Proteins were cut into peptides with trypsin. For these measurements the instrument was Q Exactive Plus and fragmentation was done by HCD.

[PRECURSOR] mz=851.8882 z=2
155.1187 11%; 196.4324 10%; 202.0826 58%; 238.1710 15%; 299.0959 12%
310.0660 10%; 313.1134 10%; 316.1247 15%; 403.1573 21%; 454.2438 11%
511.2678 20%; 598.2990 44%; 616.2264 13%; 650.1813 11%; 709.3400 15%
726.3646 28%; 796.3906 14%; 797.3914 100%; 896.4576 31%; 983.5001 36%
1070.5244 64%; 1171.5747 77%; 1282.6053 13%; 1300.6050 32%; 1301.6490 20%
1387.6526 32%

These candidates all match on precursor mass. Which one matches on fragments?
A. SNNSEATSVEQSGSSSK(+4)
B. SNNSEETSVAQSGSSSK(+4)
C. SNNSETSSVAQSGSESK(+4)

Candidate C: SNNSETSSVAQSGSESK(+4). How many b and y ions match? 7 for A, 7 for B and 15 for C.

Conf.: secure, 99%
What each peak is:
202.0826  b2
238.1710  y2
299.0959  b3-NH3
316.1247  b3
403.1573  b4
454.2438  y4
511.2678  y5
598.2990  y6
616.2264  b6-NH3
709.3400  y7-NH3
726.3646  y7
797.3914  y8
896.4576  y9
983.5001  y10
1070.5244  y11
1171.5747  y12
1282.6053  y13-H2O
1300.6050  y13
1387.6526  y14